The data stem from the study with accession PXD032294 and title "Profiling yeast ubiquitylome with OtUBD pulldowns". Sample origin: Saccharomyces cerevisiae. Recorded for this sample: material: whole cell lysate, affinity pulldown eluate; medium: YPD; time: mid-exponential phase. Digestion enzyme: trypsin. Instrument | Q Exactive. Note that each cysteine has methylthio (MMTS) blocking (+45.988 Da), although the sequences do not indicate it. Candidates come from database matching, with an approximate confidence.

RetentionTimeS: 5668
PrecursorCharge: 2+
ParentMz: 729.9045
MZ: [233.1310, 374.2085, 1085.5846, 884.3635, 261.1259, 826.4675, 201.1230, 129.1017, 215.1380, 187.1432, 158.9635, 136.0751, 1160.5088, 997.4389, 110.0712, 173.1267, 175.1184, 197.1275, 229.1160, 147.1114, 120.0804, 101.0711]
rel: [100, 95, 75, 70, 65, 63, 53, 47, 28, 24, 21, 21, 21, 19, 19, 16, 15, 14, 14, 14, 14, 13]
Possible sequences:
  M(ox)LITGTPLQNNIK	good
Mods: oxidation on M1
Elemental formula: C63H111N17O20S
Mass error: +2.2 ppm
Backbone bonds with an ion: 4 of 12
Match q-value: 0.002
Marked peaks: 233.1310 (a2); 374.2085 (b3); 1085.5846 (y10); 261.1259 (b2); 826.4675 (y7); 129.1017 (y1-H2O); 215.1380 (internal IT); 187.1432 (internal IT-CO); 197.1275 (b2-CH4SO); 147.1114 (y1); 101.0711 (Q immonium)